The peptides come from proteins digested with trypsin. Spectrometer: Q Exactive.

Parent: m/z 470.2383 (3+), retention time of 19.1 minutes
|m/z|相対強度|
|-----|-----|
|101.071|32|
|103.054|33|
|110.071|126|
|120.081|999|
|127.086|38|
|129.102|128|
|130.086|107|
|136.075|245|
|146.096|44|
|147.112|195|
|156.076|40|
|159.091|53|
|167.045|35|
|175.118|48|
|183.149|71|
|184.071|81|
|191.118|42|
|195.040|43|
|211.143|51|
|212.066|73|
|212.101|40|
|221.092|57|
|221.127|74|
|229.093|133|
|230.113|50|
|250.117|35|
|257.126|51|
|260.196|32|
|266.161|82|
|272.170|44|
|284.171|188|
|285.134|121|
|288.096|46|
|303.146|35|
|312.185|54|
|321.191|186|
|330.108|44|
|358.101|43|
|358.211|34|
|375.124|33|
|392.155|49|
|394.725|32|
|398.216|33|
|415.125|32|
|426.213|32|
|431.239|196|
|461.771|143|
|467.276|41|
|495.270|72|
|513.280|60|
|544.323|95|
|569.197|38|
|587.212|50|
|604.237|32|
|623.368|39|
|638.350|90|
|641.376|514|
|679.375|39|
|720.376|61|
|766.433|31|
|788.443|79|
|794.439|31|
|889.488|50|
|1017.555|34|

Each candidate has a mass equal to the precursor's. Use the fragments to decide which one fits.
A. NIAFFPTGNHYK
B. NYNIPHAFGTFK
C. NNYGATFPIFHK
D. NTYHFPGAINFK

C: NNYGATFPIFHK. Ion matches (b and y): 1 for A, 3 for B, 12 for C and 1 for D.

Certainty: near certain, 99%
Identified fragments:
* 120.08 = imm F
* 641.38 = y5
* 136.08 = imm Y
* 431.24 = y3
* 147.11 = y1
* 284.17 = y2
* 321.19 = y5(2+)
* 229.09 = b2
* 129.10 = y1-18
* 110.07 = imm H
* 285.13 = FH internal
* 130.09 = y1-17
* 544.32 = y4
* 266.16 = y2-18
* 788.44 = y6
* 212.07 = b2-17
* 495.27 = PIFH internal
* 183.15 = PI-28 internal
* 221.09 = YG internal
* 211.14 = PI internal
* 230.11 = GAT internal
* 889.49 = y7
* 392.16 = b3
* 212.10 = GAT-18 internal
* 1017.56 = y9
* 358.21 = FPI internal
* 398.22 = IFH internal
* 394.73 = y6(2+)
* 604.24 = b6-17